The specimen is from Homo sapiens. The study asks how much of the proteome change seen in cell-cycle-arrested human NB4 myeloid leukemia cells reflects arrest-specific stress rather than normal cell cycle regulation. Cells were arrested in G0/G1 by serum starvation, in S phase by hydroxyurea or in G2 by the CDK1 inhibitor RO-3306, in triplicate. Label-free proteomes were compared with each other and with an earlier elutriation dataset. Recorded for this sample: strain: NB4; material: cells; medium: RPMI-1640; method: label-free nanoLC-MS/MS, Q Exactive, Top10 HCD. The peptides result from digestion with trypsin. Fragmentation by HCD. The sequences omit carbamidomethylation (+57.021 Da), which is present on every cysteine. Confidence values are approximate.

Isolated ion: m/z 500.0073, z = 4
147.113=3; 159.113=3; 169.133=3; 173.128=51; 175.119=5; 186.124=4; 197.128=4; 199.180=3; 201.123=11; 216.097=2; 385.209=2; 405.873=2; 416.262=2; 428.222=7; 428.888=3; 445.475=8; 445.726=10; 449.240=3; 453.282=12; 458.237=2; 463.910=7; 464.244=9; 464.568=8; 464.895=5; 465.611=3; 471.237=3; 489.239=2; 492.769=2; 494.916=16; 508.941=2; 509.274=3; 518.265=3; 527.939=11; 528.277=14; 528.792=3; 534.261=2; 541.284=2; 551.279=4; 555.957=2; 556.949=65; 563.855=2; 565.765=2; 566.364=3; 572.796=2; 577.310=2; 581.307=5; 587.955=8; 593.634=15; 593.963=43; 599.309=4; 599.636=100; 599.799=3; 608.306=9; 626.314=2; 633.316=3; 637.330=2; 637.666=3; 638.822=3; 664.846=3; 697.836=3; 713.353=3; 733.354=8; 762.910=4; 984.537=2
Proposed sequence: SLQSVAEERAGRHCGALR - 0.99
Mods: only the fixed ones
Elemental formula: C80H137N31O27S
Mass error: -1.0 ppm
Explained intensity: 59%
Bonds covered: 11 of 17
From protein: Large ribosomal subunit protein eL15 (RPL15, P61313)
Protein's organism: Homo sapiens
Residues the ladder does not order: R9-R12, H13-C14, G15-L17
Peak annotations:
a2	173.13
y1	175.12
b2	201.12
internal QS	216.10
y10³⁺	385.21
y4	416.26
y11³⁺	428.22
y12³⁺	471.24
y13³⁺	494.92
y14³⁺	527.94
y14³⁺+i	528.28
y15³⁺	556.95
y10²⁺	577.31
y16³⁺	599.64
b17³⁺	608.31
y11-NH3²⁺	633.32
y17³⁺	637.33
y17³⁺+i	637.67
y12-NH3²⁺	697.84
y6	713.35
y13-NH3²⁺	733.35